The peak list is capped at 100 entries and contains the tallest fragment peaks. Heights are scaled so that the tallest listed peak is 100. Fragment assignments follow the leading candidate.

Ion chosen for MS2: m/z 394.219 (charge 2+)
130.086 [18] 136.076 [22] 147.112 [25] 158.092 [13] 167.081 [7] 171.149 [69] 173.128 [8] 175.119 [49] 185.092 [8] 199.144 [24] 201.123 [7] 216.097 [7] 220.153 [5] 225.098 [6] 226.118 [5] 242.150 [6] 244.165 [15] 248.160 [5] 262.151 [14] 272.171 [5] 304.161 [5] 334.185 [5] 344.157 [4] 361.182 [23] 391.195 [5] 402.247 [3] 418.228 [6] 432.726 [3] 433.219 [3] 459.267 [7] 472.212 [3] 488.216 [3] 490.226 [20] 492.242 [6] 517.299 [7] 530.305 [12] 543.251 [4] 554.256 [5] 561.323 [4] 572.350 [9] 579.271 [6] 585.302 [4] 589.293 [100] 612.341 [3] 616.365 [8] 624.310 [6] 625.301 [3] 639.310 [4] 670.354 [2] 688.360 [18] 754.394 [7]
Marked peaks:
175.12 y1 +R
304.16 y2 +E
361.18 y3 +G
490.23 y4 +E
589.29 y5 +V
688.36 y6 +V
199.14 b2 +VV
158.09 y1-NH3
344.16 y3-NH3
472.21 y4-H2O
670.35 y6-H2O
171.15 a2
Rank 1: VVVEGER
Confidence: 99%
Chemical formula: C33H58N10O12 | Matched intensity: 54% | From protein: Trinucleotide repeat-containing gene 18 protein (Tnrc18, Q80WC3) | Residues: 2121-2127 | Taxon: Mus musculus | Precursor neutral mass: 786.423 Da | Stretches of unproven order: none

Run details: Source species: Mus musculus. Cells lysed in BioID buffer; biotinylated proteins captured on streptavidin Dynabeads, washed, on-bead trypsin digestion overnight; peptides in 3% acetonitrile/0.1% formic acid analysed by LC-MS/MS on a Q Exactive HF. Experimental condition: strain: AML12; material: hepatocyte cell line cells; genotype: doxycycline-inducible Uhrf2-BioID; treatment: doxycycline + MG-132; dose: doxycycline 10 ug/ml, MG-132 5 uM; medium: DMEM, 10% FBS, 1% penicillin/streptomycin, 50 uM biotin; extract: streptavidin pull-down of biotinylated proteins. Peptides were produced with trypsin as the protease. MS used: Q Exactive HF.